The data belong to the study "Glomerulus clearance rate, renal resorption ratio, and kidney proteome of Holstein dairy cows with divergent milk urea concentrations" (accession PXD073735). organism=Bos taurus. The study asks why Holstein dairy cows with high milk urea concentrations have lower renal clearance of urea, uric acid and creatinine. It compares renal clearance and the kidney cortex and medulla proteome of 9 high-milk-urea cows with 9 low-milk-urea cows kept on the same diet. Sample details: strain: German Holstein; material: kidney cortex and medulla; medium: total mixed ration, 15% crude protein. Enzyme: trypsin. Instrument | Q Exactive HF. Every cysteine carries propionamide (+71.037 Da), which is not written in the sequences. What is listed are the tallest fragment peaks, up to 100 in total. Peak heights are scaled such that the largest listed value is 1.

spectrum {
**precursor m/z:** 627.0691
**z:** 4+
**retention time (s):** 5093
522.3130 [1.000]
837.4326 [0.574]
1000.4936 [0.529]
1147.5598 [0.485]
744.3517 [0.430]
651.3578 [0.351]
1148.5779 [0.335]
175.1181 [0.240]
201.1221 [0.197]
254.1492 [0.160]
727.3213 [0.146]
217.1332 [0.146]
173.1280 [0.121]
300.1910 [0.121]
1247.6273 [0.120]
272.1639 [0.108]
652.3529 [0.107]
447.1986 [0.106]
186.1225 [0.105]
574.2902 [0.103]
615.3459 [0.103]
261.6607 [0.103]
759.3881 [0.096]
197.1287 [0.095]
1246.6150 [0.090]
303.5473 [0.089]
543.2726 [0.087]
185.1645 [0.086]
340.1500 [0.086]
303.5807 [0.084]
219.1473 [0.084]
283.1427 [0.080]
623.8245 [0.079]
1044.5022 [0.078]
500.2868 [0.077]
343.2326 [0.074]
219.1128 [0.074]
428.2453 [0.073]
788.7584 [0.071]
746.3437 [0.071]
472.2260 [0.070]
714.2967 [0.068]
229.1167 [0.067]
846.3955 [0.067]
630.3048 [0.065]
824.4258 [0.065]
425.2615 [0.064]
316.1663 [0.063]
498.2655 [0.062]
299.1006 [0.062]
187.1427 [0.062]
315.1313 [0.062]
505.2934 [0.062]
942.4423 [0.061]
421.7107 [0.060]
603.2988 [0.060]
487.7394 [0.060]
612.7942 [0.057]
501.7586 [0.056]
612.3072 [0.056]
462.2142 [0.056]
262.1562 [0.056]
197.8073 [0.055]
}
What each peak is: 173.1280 [int(SL-CO)], 175.1181 [y1], 186.1225 [b2], 201.1221 [int(SL)], 219.1128 [int(FA)], 229.1167 [int(LD)], 261.6607 [y4^2+], 300.1910 [int(SLV)], 316.1663 [int(PFA)], 425.2615 [y3], 428.2453 [b4], 505.2934 [y4-NH3], 522.3130 [y4], 543.2726 [b5], 574.2902 [y8^2+], 612.3072 [b6-H2O], 615.3459 [int(PFASLV)], 623.8245 [y9^2+], 630.3048 [b6], 651.3578 [y5], 727.3213 [b7-NH3], 744.3517 [b7], 759.3881 [y12^2+], 824.4258 [y13-NH3^2+], 837.4326 [y6], 1000.4936 [y7], 1147.5598 [y8], 1246.6150 [y9], 1247.6273 [y9 iso1]
Best candidate: GKELDSNPFASLVFYWEPLHR, 99%
PTMs: none | Molecular formula: C118H169N29O32 | Theoretical neutral mass: 2504.2488 Da | Mass error: -0.6 ppm | Intensity explained: 66% | Bonds covered: 14 of 20 | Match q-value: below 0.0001 | From protein: Pyridoxine-5'-phosphate oxidase (PNPO, Q5E9K3) | Position in protein: 118-138